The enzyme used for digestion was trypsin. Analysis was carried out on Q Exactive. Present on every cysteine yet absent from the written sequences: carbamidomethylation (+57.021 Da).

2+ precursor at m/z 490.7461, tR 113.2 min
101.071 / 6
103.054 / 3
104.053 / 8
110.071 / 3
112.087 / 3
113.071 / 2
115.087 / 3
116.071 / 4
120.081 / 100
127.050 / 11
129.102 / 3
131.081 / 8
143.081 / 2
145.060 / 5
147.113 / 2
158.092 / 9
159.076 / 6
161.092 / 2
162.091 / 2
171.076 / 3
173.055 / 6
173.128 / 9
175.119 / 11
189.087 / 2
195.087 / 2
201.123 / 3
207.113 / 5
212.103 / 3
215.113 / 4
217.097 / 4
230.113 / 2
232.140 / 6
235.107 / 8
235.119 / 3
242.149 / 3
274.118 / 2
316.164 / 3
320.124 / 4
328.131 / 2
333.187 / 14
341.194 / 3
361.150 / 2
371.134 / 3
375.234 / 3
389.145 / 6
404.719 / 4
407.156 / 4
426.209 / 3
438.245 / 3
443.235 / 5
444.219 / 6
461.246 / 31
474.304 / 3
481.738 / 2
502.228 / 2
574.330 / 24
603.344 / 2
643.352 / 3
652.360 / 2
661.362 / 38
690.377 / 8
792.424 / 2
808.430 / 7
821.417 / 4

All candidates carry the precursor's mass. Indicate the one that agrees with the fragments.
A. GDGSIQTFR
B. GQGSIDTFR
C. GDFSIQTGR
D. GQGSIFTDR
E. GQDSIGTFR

Candidate C: GDFSIQTGR.

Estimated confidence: 90%
Interpreted peaks: {"y1+": 175.119, "y2+": 232.140, "y3+": 333.187, "y4+": 461.246, "y5+": 574.330, "y6+": 661.362, "y7+": 808.430, "y7++": 404.719, "b2+": 173.055, "b3+": 320.124, "b4+": 407.156, "y1-NH3+": 158.092, "y2-NH3+": 215.113, "y3-NH3+": 316.164, "y4-H2O+": 443.235, "y4-NH3+": 444.219, "y6-H2O+": 643.352, "b4-H2O+": 389.145, "b5-H2O+": 502.228, "a2+": 145.060, "precursor-H2O++": 481.738, "internal TG-CO": 131.081, "internal TG": 159.076, "internal SI-CO": 173.128, "internal SI": 201.123, "internal FS-CO": 207.113, "internal QT-H2O": 212.103, "internal FS-H2O": 217.097, "internal QT": 230.113, "internal FS": 235.107, "internal IQ": 242.149, "immonium Q": 101.071, "immonium R-NH3": 112.087, "immonium F": 120.081}